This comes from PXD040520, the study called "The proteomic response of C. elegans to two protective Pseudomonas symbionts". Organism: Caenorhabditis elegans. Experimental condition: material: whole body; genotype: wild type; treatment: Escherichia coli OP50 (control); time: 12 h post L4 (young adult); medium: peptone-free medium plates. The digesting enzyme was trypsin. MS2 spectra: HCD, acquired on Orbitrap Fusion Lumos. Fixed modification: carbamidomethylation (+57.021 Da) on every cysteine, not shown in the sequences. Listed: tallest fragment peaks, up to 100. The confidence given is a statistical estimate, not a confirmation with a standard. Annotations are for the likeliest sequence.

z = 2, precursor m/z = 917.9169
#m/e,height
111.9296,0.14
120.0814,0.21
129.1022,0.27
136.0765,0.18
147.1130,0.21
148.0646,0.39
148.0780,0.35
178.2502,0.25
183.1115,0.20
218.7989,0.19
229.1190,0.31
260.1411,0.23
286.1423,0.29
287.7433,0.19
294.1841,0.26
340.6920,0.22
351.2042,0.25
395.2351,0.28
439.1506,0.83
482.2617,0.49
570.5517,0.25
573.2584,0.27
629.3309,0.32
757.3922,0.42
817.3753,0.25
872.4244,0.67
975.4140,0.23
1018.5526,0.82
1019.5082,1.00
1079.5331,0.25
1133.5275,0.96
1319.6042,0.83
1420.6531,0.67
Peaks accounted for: y1 +K = 147.11 | y2 +F = 294.18 | y3 +T = 395.24 | y4 +S = 482.26 | y5 +F = 629.33 | y6 +Q = 757.39 | y7 +D = 872.42 | y9 +NF = 1133.53 | y10 +W = 1319.60 | y11 +T = 1420.65 | b2 +LD = 229.12 | b3 +G = 286.14 | y1-H2O = 129.10 | imm(F) = 120.08
Shortlist:
* LDGETWNFDQFSTFK [confident, 99%]
PTMs: none
Theoretical neutral mass: 1833.8210 Da
Precursor error: -0.9 ppm
Intensity explained: 49%
Bond coverage: 12 of 14
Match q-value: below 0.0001
Protein's organism: Caenorhabditis elegans
Observed mass: 1833.819 Da
Residues the ladder does not order: L1-D2, N7-F8